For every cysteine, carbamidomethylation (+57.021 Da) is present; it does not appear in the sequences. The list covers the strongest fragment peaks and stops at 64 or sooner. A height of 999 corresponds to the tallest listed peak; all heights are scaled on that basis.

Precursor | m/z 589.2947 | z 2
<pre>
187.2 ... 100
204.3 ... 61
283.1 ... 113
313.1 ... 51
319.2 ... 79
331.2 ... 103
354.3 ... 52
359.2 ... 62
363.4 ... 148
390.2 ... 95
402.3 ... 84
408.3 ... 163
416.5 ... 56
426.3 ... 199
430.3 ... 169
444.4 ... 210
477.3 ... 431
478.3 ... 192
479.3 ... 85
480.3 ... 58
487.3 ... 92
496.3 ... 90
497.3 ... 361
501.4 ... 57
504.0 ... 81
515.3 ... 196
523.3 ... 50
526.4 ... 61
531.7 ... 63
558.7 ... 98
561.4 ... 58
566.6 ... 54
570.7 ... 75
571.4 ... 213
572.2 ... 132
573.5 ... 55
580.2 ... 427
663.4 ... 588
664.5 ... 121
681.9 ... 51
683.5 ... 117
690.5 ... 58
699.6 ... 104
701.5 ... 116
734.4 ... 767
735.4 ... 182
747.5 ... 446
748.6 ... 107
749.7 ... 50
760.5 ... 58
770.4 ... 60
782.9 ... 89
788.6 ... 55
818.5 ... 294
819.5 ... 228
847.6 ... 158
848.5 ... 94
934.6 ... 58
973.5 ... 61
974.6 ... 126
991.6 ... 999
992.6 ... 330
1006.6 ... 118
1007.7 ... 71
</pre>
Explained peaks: 204.3 (y2 +GK); 319.2 (y3 +D); 390.2 (y4 +A); 477.3 (y5 +S); 663.4 (y6 +W); 734.4 (y7 +A); 847.6 (y8 +L); 934.6 (y9 +S); 991.6 (y10 +G); 496.3 (y10++); 187.2 (b2 +SV); 331.2 (b4 +GS); 444.4 (b5 +L); 515.3 (b6 +A); 701.5 (b7 +W); 788.6 (b8 +S); 974.6 (b10 +AD); 973.5 (y10-H2O); 426.3 (b5-H2O); 497.3 (b6-H2O); 683.5 (b7-H2O); 770.4 (b8-H2O); 416.5 (a5); 760.5 (a8); 487.3 (a6 or y10-H2O++); 580.2 (precursor-H2O++); 664.5 (y6 13C); 735.4 (y7 13C); 848.5 (y8 13C); 992.6 (y10 13C)
Match: SVGSLAWSADGK
ID confidence: secure, 99%
Molecular formula: C51H80N14O18; Calculated monoisotopic mass: 1176.5775 Da; Mass error: -2.3 ppm; Bond coverage: 9 of 11; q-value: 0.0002; Protein: Peptidase, S9C (Acylaminoacyl-peptidase) subfamily (MXAN_6601, Q1CY03); Location: 376-387; Species: Myxococcus xanthus; Neutral mass: 1176.575 Da

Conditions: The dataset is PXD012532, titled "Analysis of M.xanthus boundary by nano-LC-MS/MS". Derived from Myxococcus xanthus DK 1622. Sample details: strain: DK1622; material: colony cells from interaction zone; medium: CTT agar (1.5%); pairing: wild type with wild type (non-boundary); genotype: wild type. The proteins had been digested by trypsin. Data were collected with CID fragmentation on LTQ Orbitrap Velos. Fragment masses are of low resolution, good to about 0.5 m/z.